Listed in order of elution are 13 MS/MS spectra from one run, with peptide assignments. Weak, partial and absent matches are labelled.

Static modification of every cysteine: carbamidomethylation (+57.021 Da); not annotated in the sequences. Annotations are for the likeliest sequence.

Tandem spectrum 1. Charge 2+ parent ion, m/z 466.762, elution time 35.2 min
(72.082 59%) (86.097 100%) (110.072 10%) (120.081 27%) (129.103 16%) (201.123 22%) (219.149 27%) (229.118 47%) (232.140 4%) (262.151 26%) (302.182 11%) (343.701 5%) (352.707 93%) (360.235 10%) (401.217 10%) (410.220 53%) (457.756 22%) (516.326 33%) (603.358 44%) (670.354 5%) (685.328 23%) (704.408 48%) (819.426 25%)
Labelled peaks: 232.14 = y2 +GR; 360.24 = y3 +K; 516.33 = y5 +GV; 603.36 = y6 +S; 302.18 = y6^2+; 704.41 = y7 +T; 352.71 = y7^2+; 819.43 = y8 +D; 410.22 = y8^2+; 229.12 = b2 +LD; 343.70 = y7-H2O^2+; 401.22 = y8-H2O^2+; 201.12 = a2; 457.76 = p-H2O^2+; 72.08 = immonium V; 86.10 = immonium L/I
Best match: LDTSGVKGR
Estimated confidence: very strong, 99%
Elemental formula: C38H69N13O14
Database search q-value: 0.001
Precursor neutral mass: 931.509 Da
Order not fixed by the main ion series: G5-V6, G8-R9

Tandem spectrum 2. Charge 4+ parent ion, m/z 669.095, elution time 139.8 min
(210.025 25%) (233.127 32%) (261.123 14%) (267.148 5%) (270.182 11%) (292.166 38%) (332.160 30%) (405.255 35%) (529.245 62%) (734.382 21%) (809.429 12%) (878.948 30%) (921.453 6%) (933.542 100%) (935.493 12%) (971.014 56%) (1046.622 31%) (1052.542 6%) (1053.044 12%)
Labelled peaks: 809.43 = y7; 878.95 = y15^2+; 935.49 = y16^2+ +I; 971.01 = y17^2+ +A; 1052.54 = y18^2+ +Y; 734.38 = y19^3+ +P; 332.16 = int(PYA); 1053.04 = y18^2+ M+1
Best match: SGSQLPYAITTPYRN[+0.9840]TIPVTHEAR
Estimated confidence: moderate, 80%
Precursor neutral mass: 2672.351 Da

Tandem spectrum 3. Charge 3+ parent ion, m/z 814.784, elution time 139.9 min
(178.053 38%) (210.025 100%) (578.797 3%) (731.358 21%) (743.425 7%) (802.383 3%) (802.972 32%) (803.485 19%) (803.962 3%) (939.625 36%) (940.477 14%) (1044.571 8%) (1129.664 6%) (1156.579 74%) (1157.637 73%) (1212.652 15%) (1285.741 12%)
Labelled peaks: 731.36 = y7; 802.38 = y8 +A; 1156.58 = y12; 578.80 = y12^2+; 743.43 = b7; 1044.57 = b10 +TLS; 1285.74 = b12 +LK; 940.48 = y10-H2O
Best match: RPGYVAVTLSLKPTGVAPGDVTDK isolated at M+1
Estimated confidence: weak, 60%
Precursor neutral mass: 2441.330 Da (M+1 peak)

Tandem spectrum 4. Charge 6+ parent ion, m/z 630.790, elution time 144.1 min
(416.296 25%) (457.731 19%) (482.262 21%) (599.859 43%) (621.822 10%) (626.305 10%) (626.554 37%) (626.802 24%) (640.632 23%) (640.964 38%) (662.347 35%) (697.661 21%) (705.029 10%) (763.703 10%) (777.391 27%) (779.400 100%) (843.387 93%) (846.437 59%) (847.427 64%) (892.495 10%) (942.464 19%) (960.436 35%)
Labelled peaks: 777.39 = y7; 457.73 = y8^2+ +H; 843.39 = y15^2+; 960.44 = y17^2+ +PH; 640.63 = y17^3+; 640.96 = y17^3+ M+1
Best match: TAADLGMTNSHFMNPTGLPHPEHYSSAHDMATLAR isolated at M+1
Estimated confidence: very weak, 35%
Runners-up: TAADLGMTNSHFMN[+0.9840]PTGLPHPEHYSSAHDMATLAR, very weak, 10%; TAADLGMTN[+0.9840]SHFMNPTGLPHPEHYSSAHDMATLAR, very weak, 10%
The 1 Da shift has two readings: isotope or deamidation.
Precursor neutral mass: 3778.696 Da (M+1 peak)

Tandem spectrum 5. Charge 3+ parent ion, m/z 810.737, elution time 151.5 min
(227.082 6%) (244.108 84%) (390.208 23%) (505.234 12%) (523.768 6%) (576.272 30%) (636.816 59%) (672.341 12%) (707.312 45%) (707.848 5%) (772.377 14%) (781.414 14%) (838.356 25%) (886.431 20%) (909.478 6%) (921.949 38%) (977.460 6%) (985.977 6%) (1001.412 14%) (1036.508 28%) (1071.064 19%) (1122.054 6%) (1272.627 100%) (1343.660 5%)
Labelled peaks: 781.41 = y7; 909.48 = y8 +Q; 523.77 = y9^2+ +H; 1272.63 = y11 +PE; 636.82 = y11^2+; 1343.66 = y12 +A; 672.34 = y12^2+; 707.85 = y13^2+ +A; 886.43 = y16^2+ +DIE; 921.95 = y17^2+ +A; 985.98 = y18^2+ +Q; 1036.51 = y19^2+ +T; 244.11 = b2 +WG; 977.46 = y18-NH3^2+
Best match: WGLTQADIEAAPEHQATVAYTR isolated at M+2
Estimated confidence: very strong, 99%
Elemental formula: C107H162N30O35
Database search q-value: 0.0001
Precursor neutral mass: 2429.189 Da (M+2 peak)
Order not fixed by the main ion series: W1-G2, D7-E9, P12-E13, A16-R22

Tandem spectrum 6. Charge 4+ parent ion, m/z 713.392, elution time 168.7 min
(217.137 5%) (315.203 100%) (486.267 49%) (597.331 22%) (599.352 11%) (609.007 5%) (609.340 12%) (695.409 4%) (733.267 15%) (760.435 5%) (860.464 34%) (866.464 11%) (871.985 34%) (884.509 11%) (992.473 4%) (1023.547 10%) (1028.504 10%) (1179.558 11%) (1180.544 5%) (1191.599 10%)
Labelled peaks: 860.46 = y8; 1191.60 = y11 +PAY; 884.51 = b8; 760.44 = b15^2+; 609.01 = b18^3+ +HPA; 609.34 = b18^3+ M+1
Best match: RTVTLALEHGVTIGAHPAYPDLVGFGR isolated at M+3
Estimated confidence: weak, 55%
Precursor neutral mass: 2849.539 Da (M+3 peak)

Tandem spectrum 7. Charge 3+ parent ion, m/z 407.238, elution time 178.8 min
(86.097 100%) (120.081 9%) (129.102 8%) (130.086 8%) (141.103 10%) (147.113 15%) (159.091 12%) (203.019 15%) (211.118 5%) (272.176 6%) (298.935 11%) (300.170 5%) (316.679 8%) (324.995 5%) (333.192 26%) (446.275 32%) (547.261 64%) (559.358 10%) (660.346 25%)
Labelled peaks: 147.11 = y1 +K; 333.19 = y2 +W; 446.28 = y3 +L; 559.36 = y4 +I; 547.26 = b5; 660.35 = b6 +L; 129.10 = y1-H2O; 130.09 = y1-NH3; 211.12 = b2-NH3; 272.18 = int(LW-CO); 300.17 = int(LW); 86.10 = immonium L/I; 120.08 = immonium F; 159.09 = immonium W
Best match: ARFGDLILWK isolated at M+1
Estimated confidence: very strong, 99%
Elemental formula: C59H91N15O13
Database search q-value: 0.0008
Precursor neutral mass: 1218.692 Da (M+1 peak)
Order not fixed by the main ion series: A1-D5

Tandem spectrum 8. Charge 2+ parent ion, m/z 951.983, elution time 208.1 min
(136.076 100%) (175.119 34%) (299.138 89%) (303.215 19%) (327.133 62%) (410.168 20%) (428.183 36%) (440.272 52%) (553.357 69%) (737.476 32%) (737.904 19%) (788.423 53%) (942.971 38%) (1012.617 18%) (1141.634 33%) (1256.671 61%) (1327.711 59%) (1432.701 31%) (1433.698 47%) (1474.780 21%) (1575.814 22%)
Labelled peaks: 303.22 = y2 +RK; 440.27 = y3 +H; 553.36 = y4 +L; 737.48 = y6 +AI; 1012.62 = y8 +FQ; 1141.63 = y9 +E; 1256.67 = y10 +D; 1327.71 = y11 +A; 1474.78 = y12 +F; 737.90 = y12^2+; 1575.81 = y13 +T; 788.42 = y13^2+; 327.13 = b2 +YY; 428.18 = b3 +T; 410.17 = b3-H2O; 299.14 = a2; 942.97 = p-NH3^2+; 136.08 = immonium Y
Best match: YYTFADEFQAILHRK isolated at M+1
Estimated confidence: very strong, 99%
Elemental formula: C90H128N22O24
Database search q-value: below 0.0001
Precursor neutral mass: 1901.951 Da (M+1 peak)
Order not fixed by the main ion series: F8-Q9, A10-I11, R14-K15

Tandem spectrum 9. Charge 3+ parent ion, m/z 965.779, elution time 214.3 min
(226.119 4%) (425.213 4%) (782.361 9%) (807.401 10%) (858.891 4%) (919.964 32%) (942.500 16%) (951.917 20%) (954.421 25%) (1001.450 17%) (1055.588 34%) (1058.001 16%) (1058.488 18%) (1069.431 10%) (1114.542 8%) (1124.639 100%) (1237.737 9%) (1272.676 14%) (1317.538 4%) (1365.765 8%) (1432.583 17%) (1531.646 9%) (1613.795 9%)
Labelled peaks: 425.21 = y3 +YSR; 782.36 = y6 +LED; 954.42 = y8 +GD; 1069.43 = y9 +D; 1317.54 = y11 +TF; 1432.58 = y12 +D; 1531.65 = y13 +V; 858.89 = y15^2+ +GK; 951.92 = y17^2+ +AD; 1001.45 = y18^2+ +V; 1058.00 = y19^2+ +L; 1114.54 = y20^2+ +L
Best match: STTDDFLLVADGKVDTFDGDLEDYSR isolated at M+1
Estimated confidence: strong, 90%
Elemental formula: C125H188N30O49
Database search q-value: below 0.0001
Precursor neutral mass: 2894.315 Da (M+1 peak)
Order not fixed by the main ion series: S1-F6, A10-D11, G12-K13, T16-F17, G19-D20, L21-D23, Y24-R26

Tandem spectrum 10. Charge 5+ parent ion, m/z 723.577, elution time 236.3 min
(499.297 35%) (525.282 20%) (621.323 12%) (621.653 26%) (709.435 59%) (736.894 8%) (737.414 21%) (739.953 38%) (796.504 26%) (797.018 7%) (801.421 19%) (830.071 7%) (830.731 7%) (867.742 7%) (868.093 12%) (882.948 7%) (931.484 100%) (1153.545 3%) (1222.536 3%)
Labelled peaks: 499.30 = y4; 709.44 = y6 +PL; 736.89 = y13^2+; 801.42 = y14^2+ +E; 882.95 = y15^2+ +Y; 931.48 = y16^2+ +P; 621.32 = y16^3+; 525.28 = int(PLWQ); 621.65 = y16^3+ M+1
Best match: IVPLWQGPGWNADMALPYEALDAQHQPLPVQR isolated at M+3
Estimated confidence: weak, 55%
Precursor neutral mass: 3612.849 Da (M+3 peak)

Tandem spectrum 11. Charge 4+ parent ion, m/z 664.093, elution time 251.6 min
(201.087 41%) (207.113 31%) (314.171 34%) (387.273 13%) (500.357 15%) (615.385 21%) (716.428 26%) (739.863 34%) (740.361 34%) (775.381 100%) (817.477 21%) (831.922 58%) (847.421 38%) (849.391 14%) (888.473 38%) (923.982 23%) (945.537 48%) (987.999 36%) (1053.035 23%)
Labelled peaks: 387.27 = y3 +LVR; 500.36 = y4 +L; 615.39 = y5 +D; 716.43 = y6 +T; 817.48 = y7 +T; 945.54 = y9 +GA; 201.09 = b2 +AE; 314.17 = b3 +L
Best match: AELVESGFNEAVVQSFGATTDLLVR isolated at M+1
Estimated confidence: moderate, 80%
Runners-up: AELVQSGFDEAVVQSFGATTDLLVR isolated at M+1, very weak, 5%
More than one peptide fits the precursor and some of the fragments.
Precursor neutral mass: 2652.343 Da (M+1 peak)

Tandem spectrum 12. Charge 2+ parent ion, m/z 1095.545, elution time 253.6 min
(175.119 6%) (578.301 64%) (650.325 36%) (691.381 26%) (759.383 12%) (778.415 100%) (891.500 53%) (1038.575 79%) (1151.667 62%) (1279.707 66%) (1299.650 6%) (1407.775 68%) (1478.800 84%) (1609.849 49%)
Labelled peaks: 175.12 = y1 +R; 578.30 = y5; 691.38 = y6 +L; 778.42 = y7 +S; 891.50 = y8 +L; 1038.58 = y9 +F; 1151.67 = y10 +L; 1279.71 = y11 +Q; 1407.78 = y12 +Q; 1478.80 = y13 +A; 1609.85 = y14 +M
Best match: YSNNTMAQQLFLSLGAQFR isolated at M+1
Estimated confidence: very strong, 98%
Elemental formula: C97H149N27O29S
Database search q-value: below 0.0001
Precursor neutral mass: 2189.075 Da (M+1 peak)
Order not fixed by the main ion series: Y1-T5, G15-F18

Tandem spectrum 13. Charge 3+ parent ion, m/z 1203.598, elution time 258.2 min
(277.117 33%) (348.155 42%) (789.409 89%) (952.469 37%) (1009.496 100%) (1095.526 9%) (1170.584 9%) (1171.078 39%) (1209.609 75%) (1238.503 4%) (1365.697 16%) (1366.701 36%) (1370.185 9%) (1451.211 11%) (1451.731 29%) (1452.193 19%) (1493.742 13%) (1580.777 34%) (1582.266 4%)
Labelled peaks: 1095.53 = y10; 1170.58 = y21^2+; 1451.21 = y26^2+; 1580.78 = y29^2+ +STA; 277.12 = b2 +FE; 348.16 = b3 +A; 1171.08 = y21^2+ M+1
Best match: FEAVSTAYDGIIPALLTDKFDMIGSGM[+15.9949]TLTQER isolated at M+2
Estimated confidence: weak, 40%
Runners-up: FEAVSTAYDGIIPALLTDKFDM[+15.9949]IGSGMTLTQER isolated at M+2, very weak, 20%
The fragments leave the site open.
Precursor neutral mass: 3607.772 Da (M+2 peak)

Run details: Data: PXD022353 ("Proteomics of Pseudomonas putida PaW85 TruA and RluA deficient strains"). Species: Pseudomonas putida KT2440. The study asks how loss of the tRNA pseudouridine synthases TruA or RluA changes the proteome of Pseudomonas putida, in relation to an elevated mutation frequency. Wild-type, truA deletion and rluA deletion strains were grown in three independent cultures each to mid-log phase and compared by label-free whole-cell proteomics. Recorded for this sample: strain: PaW85 (KT2440 isogenic); material: whole cells; genotype: rluA deletion; medium: M9 glucose + casamino acids; time: mid-log phase. Enzyme used for proteolysis: trypsin. Mass spectrometer used: LTQ Orbitrap XL.